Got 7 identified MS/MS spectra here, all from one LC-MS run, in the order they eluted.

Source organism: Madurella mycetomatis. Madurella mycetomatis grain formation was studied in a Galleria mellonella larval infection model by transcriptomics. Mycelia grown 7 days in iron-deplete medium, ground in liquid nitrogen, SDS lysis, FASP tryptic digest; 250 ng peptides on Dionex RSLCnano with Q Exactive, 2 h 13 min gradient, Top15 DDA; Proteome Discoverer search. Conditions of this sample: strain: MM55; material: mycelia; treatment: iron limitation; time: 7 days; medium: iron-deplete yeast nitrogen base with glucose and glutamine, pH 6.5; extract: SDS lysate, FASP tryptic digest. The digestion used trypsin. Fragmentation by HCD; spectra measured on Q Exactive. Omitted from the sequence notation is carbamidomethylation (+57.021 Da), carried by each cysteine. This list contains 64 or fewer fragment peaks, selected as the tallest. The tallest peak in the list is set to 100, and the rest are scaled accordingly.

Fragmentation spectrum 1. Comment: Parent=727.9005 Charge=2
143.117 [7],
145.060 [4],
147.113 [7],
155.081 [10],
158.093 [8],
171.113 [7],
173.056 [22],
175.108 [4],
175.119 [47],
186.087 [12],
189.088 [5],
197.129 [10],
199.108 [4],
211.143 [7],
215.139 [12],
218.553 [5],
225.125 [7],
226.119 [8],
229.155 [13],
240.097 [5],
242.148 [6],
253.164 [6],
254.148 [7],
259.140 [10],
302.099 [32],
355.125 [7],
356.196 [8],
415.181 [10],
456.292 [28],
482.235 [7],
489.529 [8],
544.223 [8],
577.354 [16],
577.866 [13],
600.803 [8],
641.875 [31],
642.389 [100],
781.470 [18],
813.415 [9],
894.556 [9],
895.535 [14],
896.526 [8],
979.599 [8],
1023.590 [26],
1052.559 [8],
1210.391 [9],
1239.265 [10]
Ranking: {"GDEIEIRPGIVTR": 0.99}
Peak identities:
143.117 [7] = int GI-28,
145.060 [4] = a2,
147.113 [7] = unknown,
155.081 [10] = int PG,
158.093 [8] = y1-17,
171.113 [7] = int GI,
173.056 [22] = b2,
175.108 [4] = unknown,
175.119 [47] = y1,
186.087 [12] = unknown,
189.088 [5] = unknown,
197.129 [10] = unknown,
199.108 [4] = unknown,
211.143 [7] = unknown,
215.139 [12] = unknown,
218.553 [5] = unknown,
225.125 [7] = unknown,
226.119 [8] = unknown,
229.155 [13] = unknown,
240.097 [5] = unknown,
242.148 [6] = unknown,
253.164 [6] = unknown,
254.148 [7] = unknown,
259.140 [10] = y2-17,
302.099 [32] = b3,
355.125 [7] = unknown,
356.196 [8] = unknown,
415.181 [10] = b4,
456.292 [28] = y8(2+),
482.235 [7] = unknown,
489.529 [8] = unknown,
544.223 [8] = b5,
577.354 [16] = y10(2+),
577.866 [13] = unknown,
600.803 [8] = unknown,
641.875 [31] = y11(2+),
642.389 [100] = y6,
781.470 [18] = y7-17,
813.415 [9] = b7,
894.556 [9] = y8-17,
895.535 [14] = unknown,
896.526 [8] = unknown,
979.599 [8] = unknown,
1023.590 [26] = y9-17,
1052.559 [8] = unknown,
1210.391 [9] = unknown,
1239.265 [10] = unknown

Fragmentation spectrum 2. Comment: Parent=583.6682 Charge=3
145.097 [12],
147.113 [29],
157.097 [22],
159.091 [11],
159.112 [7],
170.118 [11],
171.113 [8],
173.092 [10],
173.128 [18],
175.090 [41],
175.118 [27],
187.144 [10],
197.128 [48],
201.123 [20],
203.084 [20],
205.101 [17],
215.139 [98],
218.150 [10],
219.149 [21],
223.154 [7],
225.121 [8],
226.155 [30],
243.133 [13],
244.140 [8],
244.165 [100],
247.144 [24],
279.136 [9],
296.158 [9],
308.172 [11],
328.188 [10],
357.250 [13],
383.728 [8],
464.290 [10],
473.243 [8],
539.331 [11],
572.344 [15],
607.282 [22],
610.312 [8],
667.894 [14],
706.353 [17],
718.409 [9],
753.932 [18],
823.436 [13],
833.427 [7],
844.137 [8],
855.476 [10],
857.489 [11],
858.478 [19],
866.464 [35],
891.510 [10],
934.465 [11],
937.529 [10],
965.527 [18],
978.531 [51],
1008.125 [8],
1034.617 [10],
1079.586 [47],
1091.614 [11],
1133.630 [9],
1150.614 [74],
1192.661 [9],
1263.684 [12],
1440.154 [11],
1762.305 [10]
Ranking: {"EIATSGRPGPVLVDLPK": 0.90}
Peak identities:
145.097 [12] = unknown,
147.113 [29] = y1,
157.097 [22] = unknown,
159.091 [11] = unknown,
159.112 [7] = unknown,
170.118 [11] = unknown,
171.113 [8] = unknown,
173.092 [10] = unknown,
173.128 [18] = unknown,
175.090 [41] = unknown,
175.118 [27] = unknown,
187.144 [10] = unknown,
197.128 [48] = unknown,
201.123 [20] = unknown,
203.084 [20] = unknown,
205.101 [17] = unknown,
215.139 [98] = a2,
218.150 [10] = unknown,
219.149 [21] = unknown,
223.154 [7] = unknown,
225.121 [8] = b2-18,
226.155 [30] = y2-18,
243.133 [13] = b2,
244.140 [8] = unknown,
244.165 [100] = y2,
247.144 [24] = unknown,
279.136 [9] = unknown,
296.158 [9] = b3-18,
308.172 [11] = unknown,
328.188 [10] = int LVD,
357.250 [13] = y3,
383.728 [8] = unknown,
464.290 [10] = unknown,
473.243 [8] = unknown,
539.331 [11] = unknown,
572.344 [15] = unknown,
607.282 [22] = unknown,
610.312 [8] = unknown,
667.894 [14] = y13(2+),
706.353 [17] = unknown,
718.409 [9] = y14(2+),
753.932 [18] = y15(2+),
823.436 [13] = unknown,
833.427 [7] = unknown,
844.137 [8] = unknown,
855.476 [10] = unknown,
857.489 [11] = unknown,
858.478 [19] = unknown,
866.464 [35] = unknown,
891.510 [10] = unknown,
934.465 [11] = unknown,
937.529 [10] = unknown,
965.527 [18] = unknown,
978.531 [51] = unknown,
1008.125 [8] = unknown,
1034.617 [10] = y10,
1079.586 [47] = unknown,
1091.614 [11] = unknown,
1133.630 [9] = unknown,
1150.614 [74] = unknown,
1192.661 [9] = unknown,
1263.684 [12] = unknown,
1440.154 [11] = unknown,
1762.305 [10] = unknown

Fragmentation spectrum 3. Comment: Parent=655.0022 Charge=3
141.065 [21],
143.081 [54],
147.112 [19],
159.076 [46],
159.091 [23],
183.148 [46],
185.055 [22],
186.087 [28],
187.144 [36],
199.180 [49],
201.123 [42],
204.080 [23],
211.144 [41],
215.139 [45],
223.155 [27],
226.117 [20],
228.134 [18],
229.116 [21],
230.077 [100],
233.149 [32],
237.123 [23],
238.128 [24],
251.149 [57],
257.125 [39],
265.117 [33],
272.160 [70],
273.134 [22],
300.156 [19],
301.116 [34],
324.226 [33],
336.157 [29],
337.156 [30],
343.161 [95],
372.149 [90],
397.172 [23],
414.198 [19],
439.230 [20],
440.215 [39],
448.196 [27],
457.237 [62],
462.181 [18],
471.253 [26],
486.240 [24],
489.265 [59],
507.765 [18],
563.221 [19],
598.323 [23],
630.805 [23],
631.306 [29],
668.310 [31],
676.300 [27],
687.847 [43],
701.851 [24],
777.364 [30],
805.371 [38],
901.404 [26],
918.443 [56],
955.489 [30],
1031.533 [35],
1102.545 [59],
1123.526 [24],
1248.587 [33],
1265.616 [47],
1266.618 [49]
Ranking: {"AANDLLNKDFYHLSAGTL": 0.99}
Peak identities:
141.065 [21] = unknown,
143.081 [54] = b2,
147.112 [19] = unknown,
159.076 [46] = unknown,
159.091 [23] = unknown,
183.148 [46] = unknown,
185.055 [22] = unknown,
186.087 [28] = unknown,
187.144 [36] = unknown,
199.180 [49] = unknown,
201.123 [42] = unknown,
204.080 [23] = unknown,
211.144 [41] = unknown,
215.139 [45] = y2-18,
223.155 [27] = unknown,
226.117 [20] = unknown,
228.134 [18] = unknown,
229.116 [21] = unknown,
230.077 [100] = unknown,
233.149 [32] = y2,
237.123 [23] = unknown,
238.128 [24] = unknown,
251.149 [57] = unknown,
257.125 [39] = b3,
265.117 [33] = unknown,
272.160 [70] = y3-18,
273.134 [22] = unknown,
300.156 [19] = unknown,
301.116 [34] = int AND,
324.226 [33] = unknown,
336.157 [29] = unknown,
337.156 [30] = unknown,
343.161 [95] = int NDL,
372.149 [90] = b4,
397.172 [23] = unknown,
414.198 [19] = int ANDL,
439.230 [20] = unknown,
440.215 [39] = unknown,
448.196 [27] = int FYH,
457.237 [62] = unknown,
462.181 [18] = unknown,
471.253 [26] = int LNKD,
486.240 [24] = unknown,
489.265 [59] = unknown,
507.765 [18] = unknown,
563.221 [19] = int DFYH,
598.323 [23] = b6,
630.805 [23] = unknown,
631.306 [29] = unknown,
668.310 [31] = unknown,
676.300 [27] = unknown,
687.847 [43] = unknown,
701.851 [24] = b12(2+),
777.364 [30] = unknown,
805.371 [38] = unknown,
901.404 [26] = unknown,
918.443 [56] = unknown,
955.489 [30] = b9,
1031.533 [35] = unknown,
1102.545 [59] = b10,
1123.526 [24] = y10,
1248.587 [33] = b11-17,
1265.616 [47] = b11,
1266.618 [49] = b11+i

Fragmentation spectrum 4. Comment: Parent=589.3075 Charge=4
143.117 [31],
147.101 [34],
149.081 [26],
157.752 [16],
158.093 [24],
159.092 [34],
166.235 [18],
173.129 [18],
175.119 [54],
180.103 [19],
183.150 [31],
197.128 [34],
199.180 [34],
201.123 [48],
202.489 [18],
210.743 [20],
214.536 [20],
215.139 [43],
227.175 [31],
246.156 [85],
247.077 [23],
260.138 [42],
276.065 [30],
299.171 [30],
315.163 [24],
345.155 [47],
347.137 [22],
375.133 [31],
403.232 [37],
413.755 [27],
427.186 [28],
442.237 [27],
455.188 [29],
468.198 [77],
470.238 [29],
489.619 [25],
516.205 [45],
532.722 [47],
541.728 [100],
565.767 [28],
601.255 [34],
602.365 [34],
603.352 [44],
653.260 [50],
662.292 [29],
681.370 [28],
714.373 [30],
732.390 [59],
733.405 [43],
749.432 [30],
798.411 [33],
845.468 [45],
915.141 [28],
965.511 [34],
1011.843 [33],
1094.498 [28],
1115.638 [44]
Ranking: {"DREDHQATEIQALIESLNAAK picked at isotope +2": 0.90}
Peak identities:
143.117 [31] = unknown,
147.101 [34] = unknown,
149.081 [26] = unknown,
157.752 [16] = unknown,
158.093 [24] = unknown,
159.092 [34] = unknown,
166.235 [18] = unknown,
173.129 [18] = unknown,
175.119 [54] = unknown,
180.103 [19] = unknown,
183.150 [31] = unknown,
197.128 [34] = unknown,
199.180 [34] = unknown,
201.123 [48] = y2-17,
202.489 [18] = unknown,
210.743 [20] = unknown,
214.536 [20] = unknown,
215.139 [43] = unknown,
227.175 [31] = unknown,
246.156 [85] = unknown,
247.077 [23] = unknown,
260.138 [42] = unknown,
276.065 [30] = unknown,
299.171 [30] = int LNA,
315.163 [24] = unknown,
345.155 [47] = unknown,
347.137 [22] = unknown,
375.133 [31] = unknown,
403.232 [37] = y4,
413.755 [27] = unknown,
427.186 [28] = unknown,
442.237 [27] = unknown,
455.188 [29] = unknown,
468.198 [77] = b8-18(2+),
470.238 [29] = unknown,
489.619 [25] = unknown,
516.205 [45] = b4,
532.722 [47] = b9-18(2+),
541.728 [100] = b9(2+),
565.767 [28] = unknown,
601.255 [34] = unknown,
602.365 [34] = unknown,
603.352 [44] = y6,
653.260 [50] = b5,
662.292 [29] = b11(2+),
681.370 [28] = unknown,
714.373 [30] = y7-18,
732.390 [59] = y7,
733.405 [43] = unknown,
749.432 [30] = unknown,
798.411 [33] = unknown,
845.468 [45] = y8,
915.141 [28] = unknown,
965.511 [34] = unknown,
1011.843 [33] = unknown,
1094.498 [28] = unknown,
1115.638 [44] = unknown

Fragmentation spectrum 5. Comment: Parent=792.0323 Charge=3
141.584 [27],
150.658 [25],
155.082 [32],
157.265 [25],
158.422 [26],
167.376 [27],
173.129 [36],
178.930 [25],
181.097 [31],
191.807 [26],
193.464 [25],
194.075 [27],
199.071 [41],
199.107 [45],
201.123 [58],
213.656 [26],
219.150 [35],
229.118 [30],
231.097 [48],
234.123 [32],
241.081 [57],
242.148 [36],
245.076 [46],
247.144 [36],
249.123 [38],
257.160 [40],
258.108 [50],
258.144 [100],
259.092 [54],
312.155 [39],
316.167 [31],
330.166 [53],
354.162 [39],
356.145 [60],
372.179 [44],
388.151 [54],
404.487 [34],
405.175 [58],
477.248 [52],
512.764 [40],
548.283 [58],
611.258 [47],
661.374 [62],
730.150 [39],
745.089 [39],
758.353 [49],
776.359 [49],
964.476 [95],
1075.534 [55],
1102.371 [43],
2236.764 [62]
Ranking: {"EEIQEFEDYVQSTDIAAMQK": 0.90}
Peak identities:
141.584 [27] = unknown,
150.658 [25] = unknown,
155.082 [32] = unknown,
157.265 [25] = unknown,
158.422 [26] = unknown,
167.376 [27] = unknown,
173.129 [36] = unknown,
178.930 [25] = unknown,
181.097 [31] = unknown,
191.807 [26] = unknown,
193.464 [25] = unknown,
194.075 [27] = unknown,
199.071 [41] = unknown,
199.107 [45] = unknown,
201.123 [58] = unknown,
213.656 [26] = unknown,
219.150 [35] = unknown,
229.118 [30] = unknown,
231.097 [48] = a2,
234.123 [32] = unknown,
241.081 [57] = b2-18,
242.148 [36] = unknown,
245.076 [46] = unknown,
247.144 [36] = unknown,
249.123 [38] = unknown,
257.160 [40] = y2-18,
258.108 [50] = unknown,
258.144 [100] = y2-17,
259.092 [54] = b2,
312.155 [39] = int TDI-18,
316.167 [31] = unknown,
330.166 [53] = int TDI,
354.162 [39] = b3-18,
356.145 [60] = unknown,
372.179 [44] = b3,
388.151 [54] = unknown,
404.487 [34] = unknown,
405.175 [58] = int QEF,
477.248 [52] = y4,
512.764 [40] = unknown,
548.283 [58] = y5,
611.258 [47] = b5-18,
661.374 [62] = y6,
730.150 [39] = unknown,
745.089 [39] = unknown,
758.353 [49] = unknown,
776.359 [49] = b6,
964.476 [95] = y9,
1075.534 [55] = unknown,
1102.371 [43] = unknown,
2236.764 [62] = unknown

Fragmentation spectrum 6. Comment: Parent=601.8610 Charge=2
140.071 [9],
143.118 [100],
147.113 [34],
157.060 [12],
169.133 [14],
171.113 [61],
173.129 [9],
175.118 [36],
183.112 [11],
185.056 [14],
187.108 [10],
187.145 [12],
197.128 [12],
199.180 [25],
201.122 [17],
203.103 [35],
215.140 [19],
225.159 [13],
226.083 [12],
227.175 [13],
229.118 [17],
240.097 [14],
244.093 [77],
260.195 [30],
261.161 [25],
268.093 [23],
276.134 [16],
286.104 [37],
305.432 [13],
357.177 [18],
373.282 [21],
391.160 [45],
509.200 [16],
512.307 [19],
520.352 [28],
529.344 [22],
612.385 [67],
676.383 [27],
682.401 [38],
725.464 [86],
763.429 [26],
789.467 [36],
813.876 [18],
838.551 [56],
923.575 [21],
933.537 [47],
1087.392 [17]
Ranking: {"GLVGIDQFLLK": 0.99}
Peak identities:
140.071 [9] = unknown,
143.118 [100] = a2,
147.113 [34] = y1,
157.060 [12] = unknown,
169.133 [14] = unknown,
171.113 [61] = b2,
173.129 [9] = unknown,
175.118 [36] = unknown,
183.112 [11] = unknown,
185.056 [14] = unknown,
187.108 [10] = unknown,
187.145 [12] = unknown,
197.128 [12] = unknown,
199.180 [25] = unknown,
201.122 [17] = unknown,
203.103 [35] = unknown,
215.140 [19] = unknown,
225.159 [13] = unknown,
226.083 [12] = unknown,
227.175 [13] = unknown,
229.118 [17] = unknown,
240.097 [14] = unknown,
244.093 [77] = unknown,
260.195 [30] = y2,
261.161 [25] = unknown,
268.093 [23] = unknown,
276.134 [16] = unknown,
286.104 [37] = unknown,
305.432 [13] = unknown,
357.177 [18] = int IDQ,
373.282 [21] = y3,
391.160 [45] = int DQF,
509.200 [16] = unknown,
512.307 [19] = unknown,
520.352 [28] = y4,
529.344 [22] = unknown,
612.385 [67] = unknown,
676.383 [27] = unknown,
682.401 [38] = unknown,
725.464 [86] = unknown,
763.429 [26] = y6,
789.467 [36] = unknown,
813.876 [18] = unknown,
838.551 [56] = unknown,
923.575 [21] = unknown,
933.537 [47] = y8,
1087.392 [17] = unknown

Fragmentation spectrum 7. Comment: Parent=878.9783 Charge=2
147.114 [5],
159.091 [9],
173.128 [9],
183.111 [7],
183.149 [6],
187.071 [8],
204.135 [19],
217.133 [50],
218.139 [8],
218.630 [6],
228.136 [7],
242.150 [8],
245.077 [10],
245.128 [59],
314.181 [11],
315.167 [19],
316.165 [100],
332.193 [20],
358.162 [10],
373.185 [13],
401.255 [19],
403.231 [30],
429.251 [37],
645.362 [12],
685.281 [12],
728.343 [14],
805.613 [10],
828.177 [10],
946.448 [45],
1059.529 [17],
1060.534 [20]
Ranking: {"GVPFALILGEDELAQGK": 0.90}
Peak identities:
147.114 [5] = y1,
159.091 [9] = unknown,
173.128 [9] = unknown,
183.111 [7] = unknown,
183.149 [6] = unknown,
187.071 [8] = unknown,
204.135 [19] = y2,
217.133 [50] = unknown,
218.139 [8] = unknown,
218.630 [6] = unknown,
228.136 [7] = unknown,
242.150 [8] = unknown,
245.077 [10] = unknown,
245.128 [59] = unknown,
314.181 [11] = y3-18,
315.167 [19] = y3-17,
316.165 [100] = int PFA,
332.193 [20] = y3,
358.162 [10] = int DEL,
373.185 [13] = unknown,
401.255 [19] = unknown,
403.231 [30] = y4,
429.251 [37] = int PFAL,
645.362 [12] = y6,
685.281 [12] = unknown,
728.343 [14] = unknown,
805.613 [10] = unknown,
828.177 [10] = unknown,
946.448 [45] = y9,
1059.529 [17] = y10,
1060.534 [20] = y10+i